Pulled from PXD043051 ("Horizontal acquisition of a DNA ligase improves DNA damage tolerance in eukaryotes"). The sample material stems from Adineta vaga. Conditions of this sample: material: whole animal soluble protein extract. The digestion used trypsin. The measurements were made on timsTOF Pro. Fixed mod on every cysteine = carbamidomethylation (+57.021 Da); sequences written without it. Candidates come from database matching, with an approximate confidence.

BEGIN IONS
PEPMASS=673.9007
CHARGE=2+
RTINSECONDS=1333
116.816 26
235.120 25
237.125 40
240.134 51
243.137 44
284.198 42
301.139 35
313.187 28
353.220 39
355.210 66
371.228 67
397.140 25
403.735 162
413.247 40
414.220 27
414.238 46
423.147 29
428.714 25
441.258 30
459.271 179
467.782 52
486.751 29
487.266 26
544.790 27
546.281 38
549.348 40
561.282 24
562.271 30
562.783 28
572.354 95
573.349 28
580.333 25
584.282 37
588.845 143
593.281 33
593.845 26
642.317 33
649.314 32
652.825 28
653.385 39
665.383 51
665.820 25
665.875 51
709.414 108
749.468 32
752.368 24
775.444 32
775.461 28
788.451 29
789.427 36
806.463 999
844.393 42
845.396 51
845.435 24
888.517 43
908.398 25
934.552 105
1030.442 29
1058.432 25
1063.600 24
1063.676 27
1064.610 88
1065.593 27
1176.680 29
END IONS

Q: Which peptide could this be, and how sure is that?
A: AVLEKPHIINGR (very high)

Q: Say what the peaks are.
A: internal PH 235.12 | b3 284.20 | internal LEK-18 353.22 | y6(2+) 355.21 | internal LEK 371.23 | y7(2+) 403.74 | b4 413.25 | y4-18 441.26 | y4 459.27 | y8(2+) 467.78 | y5 572.35 | y10-17(2+) 580.33 | y10(2+) 588.85 | precursor-17(2+) 665.38 | y6 709.41 | b7 775.44 | y7-17 789.43 | y7 806.46 | b8 888.52 | y8 934.55 | y9 1063.60 | y10 1176.68

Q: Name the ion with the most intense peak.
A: The ion observed at m/z 806.463 is y7. It represents the last 7 residues (PHIINGR), charge 1+.

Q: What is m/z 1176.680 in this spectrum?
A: That peak, m/z 1176.680, is y10: the last 10 residues (LEKPHIINGR), charge 1+.

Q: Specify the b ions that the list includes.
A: b3, b4, b7 and b8.